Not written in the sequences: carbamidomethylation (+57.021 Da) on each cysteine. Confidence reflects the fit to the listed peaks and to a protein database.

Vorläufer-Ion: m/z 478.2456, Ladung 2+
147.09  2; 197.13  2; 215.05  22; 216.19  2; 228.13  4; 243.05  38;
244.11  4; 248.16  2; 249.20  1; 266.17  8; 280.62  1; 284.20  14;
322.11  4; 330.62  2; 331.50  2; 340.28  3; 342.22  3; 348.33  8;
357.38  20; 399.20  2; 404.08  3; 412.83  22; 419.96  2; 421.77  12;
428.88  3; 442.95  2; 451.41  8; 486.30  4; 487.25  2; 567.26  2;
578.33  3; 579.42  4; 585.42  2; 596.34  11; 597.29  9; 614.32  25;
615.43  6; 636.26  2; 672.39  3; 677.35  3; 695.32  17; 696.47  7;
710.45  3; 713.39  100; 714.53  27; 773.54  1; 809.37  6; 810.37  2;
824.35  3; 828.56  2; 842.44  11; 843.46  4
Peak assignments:
m/z 147.09: y1
m/z 284.20: y2
m/z 399.20: y3
m/z 486.30: y4
m/z 614.32: y5
m/z 713.39: y6
m/z 357.38: y6(2+)
m/z 842.44: y7
m/z 421.77: y7(2+)
m/z 243.05: b2
m/z 342.22: b3
m/z 672.39: b6
m/z 809.37: b7
m/z 266.17: y2-18
m/z 596.34: y5-18
m/z 695.32: y6-18
m/z 824.35: y7-18
m/z 412.83: y7-18(2+)
m/z 215.05: a2
m/z 615.43: y5 isotope
m/z 696.47: y6-18 isotope
m/z 714.53: y6 isotope
m/z 810.37: b7 isotope
m/z 843.46: y7 isotope
Sequences that fit:
- IEVQSDHK | high, 99%
Modifications: none | Calculated monoisotopic mass: 954.4771 Da | Neutral mass: 954.477 Da | Order not shown by the fragments: none

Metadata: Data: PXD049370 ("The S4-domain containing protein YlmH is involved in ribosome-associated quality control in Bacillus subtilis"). The sample is from Bacillus subtilis subsp. subtilis str. 168. Protein digestion was performed with trypsin. Which instrument? Q Exactive Plus. Fragments were measured at unit resolution, so match them within 0.5 m/z.